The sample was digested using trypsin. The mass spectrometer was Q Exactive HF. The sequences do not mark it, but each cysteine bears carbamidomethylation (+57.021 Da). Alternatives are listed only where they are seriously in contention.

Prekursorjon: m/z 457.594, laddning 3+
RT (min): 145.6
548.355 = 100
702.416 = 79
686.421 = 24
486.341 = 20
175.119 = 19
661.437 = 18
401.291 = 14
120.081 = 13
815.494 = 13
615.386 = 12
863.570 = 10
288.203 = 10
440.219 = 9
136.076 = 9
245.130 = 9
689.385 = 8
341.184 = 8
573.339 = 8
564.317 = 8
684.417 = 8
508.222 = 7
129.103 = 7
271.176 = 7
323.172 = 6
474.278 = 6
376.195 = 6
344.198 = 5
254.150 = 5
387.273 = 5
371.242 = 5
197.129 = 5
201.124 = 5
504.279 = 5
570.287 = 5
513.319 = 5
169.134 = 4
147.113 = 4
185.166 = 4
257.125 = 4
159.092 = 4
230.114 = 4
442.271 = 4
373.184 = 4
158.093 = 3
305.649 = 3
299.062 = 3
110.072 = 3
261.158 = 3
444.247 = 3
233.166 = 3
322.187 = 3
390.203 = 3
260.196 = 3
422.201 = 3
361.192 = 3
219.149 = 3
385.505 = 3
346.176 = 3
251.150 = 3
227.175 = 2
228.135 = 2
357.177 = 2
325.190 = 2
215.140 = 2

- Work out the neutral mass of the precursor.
  A neutral mass of 1369.760 Da follows from (m/z − 1.00728) × 3.

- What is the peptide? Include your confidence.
  AEAGQVLSEVVLR (confidence 99%)

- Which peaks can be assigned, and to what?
  158.093 -> y1-NH3 | 175.119 -> y1 | 257.125 -> int. AGQ | 271.176 -> y2-NH3 | 288.203 -> y2 | 387.273 -> y3 | 486.341 -> y4 | 615.386 -> y5 | 702.416 -> y6 | 815.494 -> y7

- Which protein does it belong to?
  26S proteasome non-ATPase regulatory subunit 4,putative (BN1205_064440, B9PM09, Toxoplasma gondii), residues 174 to 186.

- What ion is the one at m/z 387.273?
  m/z 387.273 is identified as y3, representing the last 3 residues (VLR), charge 1+.